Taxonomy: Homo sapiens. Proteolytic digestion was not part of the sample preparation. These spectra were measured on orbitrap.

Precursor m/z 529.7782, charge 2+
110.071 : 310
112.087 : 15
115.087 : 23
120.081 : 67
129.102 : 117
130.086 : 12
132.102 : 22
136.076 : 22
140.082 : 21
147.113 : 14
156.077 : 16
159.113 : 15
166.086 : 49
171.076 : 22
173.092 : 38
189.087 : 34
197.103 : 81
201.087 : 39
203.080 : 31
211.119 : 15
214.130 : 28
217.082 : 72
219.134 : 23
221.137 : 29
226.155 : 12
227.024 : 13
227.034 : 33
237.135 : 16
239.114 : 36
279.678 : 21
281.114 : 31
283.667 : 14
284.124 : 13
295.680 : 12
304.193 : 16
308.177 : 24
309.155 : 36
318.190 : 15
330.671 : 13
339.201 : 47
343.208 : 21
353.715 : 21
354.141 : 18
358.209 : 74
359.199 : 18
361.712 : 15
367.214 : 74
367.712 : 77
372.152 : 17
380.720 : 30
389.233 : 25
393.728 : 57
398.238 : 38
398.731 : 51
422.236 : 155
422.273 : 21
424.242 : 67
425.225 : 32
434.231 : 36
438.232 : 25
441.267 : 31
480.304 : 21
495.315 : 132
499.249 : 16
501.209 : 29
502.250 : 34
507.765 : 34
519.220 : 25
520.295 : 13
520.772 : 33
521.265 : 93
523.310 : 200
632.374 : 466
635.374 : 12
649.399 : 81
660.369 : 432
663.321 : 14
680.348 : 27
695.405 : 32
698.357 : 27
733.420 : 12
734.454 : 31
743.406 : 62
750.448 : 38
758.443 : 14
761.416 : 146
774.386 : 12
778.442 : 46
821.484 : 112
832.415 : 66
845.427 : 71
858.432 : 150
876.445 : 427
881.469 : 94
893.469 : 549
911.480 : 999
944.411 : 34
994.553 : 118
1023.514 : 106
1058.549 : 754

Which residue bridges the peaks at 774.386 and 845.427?
That is a gap of 71.041, so it matches alanine (A) (residue mass 71.037).

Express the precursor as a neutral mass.
From (m/z − 1.00728) × 2 we get 1057.542 Da.

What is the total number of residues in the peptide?
The peptide is 9 residues long.

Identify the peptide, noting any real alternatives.
GRARVHTDF (prob. 99%)

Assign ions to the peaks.
166.086,y1
281.114,y2
519.220,y4
774.386,y6
845.427,y7
214.130,b2
441.267,b4
221.137,b4 2+
339.201,b6 2+
778.442,b7
893.469,b8
501.209,y4-H2O
197.103,b2-NH3
424.242,b4-NH3
523.310,b5-NH3
660.369,b6-NH3
761.416,b7-NH3
380.720,b7-H2O 2+
876.445,b8-NH3
438.232,b8-H2O 2+
750.448,a7
520.772,precursor-H2O 2+
521.265,precursor-NH3 2+
1058.549,precursor
354.141,int(HTD)
110.071,Imm-H
112.087,Imm-R-NH3
120.081,Imm-F

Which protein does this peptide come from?
SAM domain-containing protein SAMSN-1 (SAMSN1, Q9NSI8), residues 166 to 174 (other genes whose proteins hold it: 2).